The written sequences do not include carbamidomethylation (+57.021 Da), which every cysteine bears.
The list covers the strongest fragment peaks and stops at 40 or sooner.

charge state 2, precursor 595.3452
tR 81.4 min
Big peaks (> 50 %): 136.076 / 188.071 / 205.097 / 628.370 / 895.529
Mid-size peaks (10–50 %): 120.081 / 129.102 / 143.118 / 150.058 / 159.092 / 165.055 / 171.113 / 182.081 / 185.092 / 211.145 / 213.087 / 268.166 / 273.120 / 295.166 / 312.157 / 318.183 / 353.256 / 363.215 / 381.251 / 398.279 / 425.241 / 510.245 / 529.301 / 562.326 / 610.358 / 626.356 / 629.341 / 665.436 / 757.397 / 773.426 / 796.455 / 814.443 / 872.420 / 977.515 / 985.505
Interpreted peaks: {"182.081": "y1 +Y", "295.166": "y2 +L", "562.326": "y5 +PLG", "529.301": "b5", "628.370": "b6 +V", "363.215": "b7^2+ +P", "895.529": "b9 +LG", "213.087": "b2-18", "610.358": "b6-18", "268.166": "internal PLG", "381.251": "internal PLGL", "398.279": "internal KAVV", "136.076": "imm Y"}
Best match: TEKAVVPLGLY [confident]
Modified residues: none | Calculated mass: 1188.6754 Da | Mass error: +0.4 ppm | Bonds covered: 5 of 10 | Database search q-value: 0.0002 | Taxon: Homo sapiens

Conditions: The sample material stems from Homo sapiens. Protease used: chymotrypsin. Instrument used: Orbitrap Eclipse. Fragmentation used: HCD.